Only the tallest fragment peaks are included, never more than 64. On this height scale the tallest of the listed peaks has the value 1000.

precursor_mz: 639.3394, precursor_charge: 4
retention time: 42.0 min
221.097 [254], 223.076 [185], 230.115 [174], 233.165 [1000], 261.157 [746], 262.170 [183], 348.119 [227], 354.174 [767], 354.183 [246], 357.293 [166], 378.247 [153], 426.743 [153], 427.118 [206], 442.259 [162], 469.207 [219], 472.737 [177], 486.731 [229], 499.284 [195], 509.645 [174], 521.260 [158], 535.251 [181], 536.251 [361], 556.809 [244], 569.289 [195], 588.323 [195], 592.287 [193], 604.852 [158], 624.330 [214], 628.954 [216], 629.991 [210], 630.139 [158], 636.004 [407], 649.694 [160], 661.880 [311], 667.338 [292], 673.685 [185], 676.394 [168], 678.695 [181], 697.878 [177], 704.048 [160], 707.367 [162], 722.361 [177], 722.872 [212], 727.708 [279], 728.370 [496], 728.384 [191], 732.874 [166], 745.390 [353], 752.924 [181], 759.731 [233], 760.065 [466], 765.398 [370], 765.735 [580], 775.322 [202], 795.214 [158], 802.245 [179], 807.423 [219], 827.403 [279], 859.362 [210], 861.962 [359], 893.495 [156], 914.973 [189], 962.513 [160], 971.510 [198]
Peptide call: FIIFEEHTQSPIFLGKVVDPTH
ID confidence: 0.90
PTMs: none; Calculated monoisotopic mass: 2553.3268 Da; Precursor error: +0.7 ppm; Share of listed intensity explained: 29%; Backbone bonds with an ion: 7 of 21; From protein: Alpha-1-antitrypsin 1-1 (Serpina1a, P07758); Protein positions: 391-412; Species: Mus musculus; Order not fixed by the main ion series: F1-I2, F4-S10, P11-I12, F13-K16, P20-H22
Peak labels:
a_2	233.165
b_2	261.157
y_3	354.174
y_4	469.207
y_10++	556.809
y_12++	661.880
y_6	667.338
y_19+++	727.708
y_20+++	765.398
y_20+++ isotope	765.735

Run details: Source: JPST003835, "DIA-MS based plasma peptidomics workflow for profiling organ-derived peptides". Sample species: Mus musculus. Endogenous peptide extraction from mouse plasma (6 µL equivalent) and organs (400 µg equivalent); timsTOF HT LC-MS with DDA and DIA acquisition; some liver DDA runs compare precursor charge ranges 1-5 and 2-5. Sample conditions: material: plasma; extract: endogenous peptide extract. No protease was added before measurement. MS instrument: timsTOF HT.